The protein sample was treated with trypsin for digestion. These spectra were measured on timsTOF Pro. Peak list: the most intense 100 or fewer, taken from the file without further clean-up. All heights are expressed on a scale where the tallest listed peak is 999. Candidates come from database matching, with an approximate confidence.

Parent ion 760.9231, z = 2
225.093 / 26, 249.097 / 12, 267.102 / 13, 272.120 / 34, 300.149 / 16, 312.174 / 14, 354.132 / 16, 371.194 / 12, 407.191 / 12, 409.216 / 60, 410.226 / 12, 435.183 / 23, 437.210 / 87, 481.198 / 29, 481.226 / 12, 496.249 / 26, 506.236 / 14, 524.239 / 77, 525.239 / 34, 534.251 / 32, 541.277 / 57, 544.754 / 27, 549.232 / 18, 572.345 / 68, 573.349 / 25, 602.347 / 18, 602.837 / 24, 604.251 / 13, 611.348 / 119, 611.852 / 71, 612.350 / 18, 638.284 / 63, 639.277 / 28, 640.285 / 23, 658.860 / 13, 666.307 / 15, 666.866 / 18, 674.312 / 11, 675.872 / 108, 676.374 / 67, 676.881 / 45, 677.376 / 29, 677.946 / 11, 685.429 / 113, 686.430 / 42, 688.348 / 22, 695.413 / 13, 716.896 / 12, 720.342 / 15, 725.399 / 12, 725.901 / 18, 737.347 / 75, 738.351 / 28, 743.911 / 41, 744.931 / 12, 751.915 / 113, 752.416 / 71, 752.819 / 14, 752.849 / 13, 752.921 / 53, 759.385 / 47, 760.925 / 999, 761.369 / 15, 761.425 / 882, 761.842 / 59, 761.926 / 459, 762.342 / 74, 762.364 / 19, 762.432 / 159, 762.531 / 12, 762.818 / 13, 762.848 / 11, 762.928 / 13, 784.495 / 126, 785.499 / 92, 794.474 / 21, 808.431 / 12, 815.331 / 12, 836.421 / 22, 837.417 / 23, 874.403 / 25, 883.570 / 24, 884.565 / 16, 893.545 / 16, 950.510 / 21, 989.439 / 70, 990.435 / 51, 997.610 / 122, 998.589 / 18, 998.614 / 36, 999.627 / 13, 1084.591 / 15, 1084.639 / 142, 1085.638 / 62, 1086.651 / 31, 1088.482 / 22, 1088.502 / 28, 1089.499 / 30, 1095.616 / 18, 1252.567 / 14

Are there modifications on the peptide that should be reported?
Negative.

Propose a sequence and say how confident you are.
  AVEHSNVVINLIGR - 99%

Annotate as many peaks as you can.
b3	300.149
a4	409.216
b4	437.210
a5	496.249
b5-H2O	506.236
b5	524.239
b5 13C	525.239
y5	572.345
y5 13C	573.349
y11-H2O++	602.347
y11-NH3++	602.837
y11++	611.348
y11++ 13C	611.852
y11++ 13C2	612.350
b6	638.284
y12-H2O++	666.866
y12++	675.872
y12++ 13C	676.374
y12++ 13C2	676.881
y6	685.429
y6 13C	686.430
y13-NH3++	716.896
y13++	725.399
y13++ 13C	725.901
b7	737.347
b7 13C	738.351
precursor-H2O++	751.915
precursor-H2O++ 13C	752.416
precursor-H2O++ 13C2	752.921
precursor++	760.925
precursor++ 13C	761.425
precursor++ 13C2	761.926
precursor++ 13C3	762.432
y7	784.495
y7 13C	785.499
b8	836.421
b8 13C	837.417
y8	883.570
y9	997.610
y9 13C	998.614
y10	1084.639
y10 13C	1085.638

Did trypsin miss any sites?
None present.